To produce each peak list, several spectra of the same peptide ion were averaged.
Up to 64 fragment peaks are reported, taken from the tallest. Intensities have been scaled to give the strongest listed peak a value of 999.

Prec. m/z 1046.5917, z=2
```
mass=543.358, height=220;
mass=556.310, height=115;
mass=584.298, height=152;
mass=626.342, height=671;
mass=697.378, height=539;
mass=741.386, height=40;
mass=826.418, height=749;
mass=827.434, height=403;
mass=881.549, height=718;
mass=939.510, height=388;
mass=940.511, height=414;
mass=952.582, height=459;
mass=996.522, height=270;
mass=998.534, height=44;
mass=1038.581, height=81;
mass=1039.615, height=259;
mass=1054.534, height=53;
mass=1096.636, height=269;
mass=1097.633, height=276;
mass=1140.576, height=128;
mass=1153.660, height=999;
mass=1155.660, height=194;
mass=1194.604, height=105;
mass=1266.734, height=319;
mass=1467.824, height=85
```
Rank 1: AALADLAAELGGSAPAAVALALR - 0.90
Chemical formula: C92H158N26O29
Cleavages seen: 9 of 22
Order taken from the database: A1-A7, P15-V18, A19-R23
Fragment annotation: 543.358 (y5); 626.342 (b7); 697.378 (b8); 826.418 (b9); 827.434 (b9 isotope); 881.549 (y9); 939.510 (b10); 940.511 (b10 isotope); 952.582 (y10); 996.522 (b11); 1039.615 (y11); 1096.636 (y12); 1097.633 (y12 isotope); 1140.576 (b13); 1153.660 (y13); 1266.734 (y14)

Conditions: The origin of the sample is Zea mays. Fragment ions were generated by CID.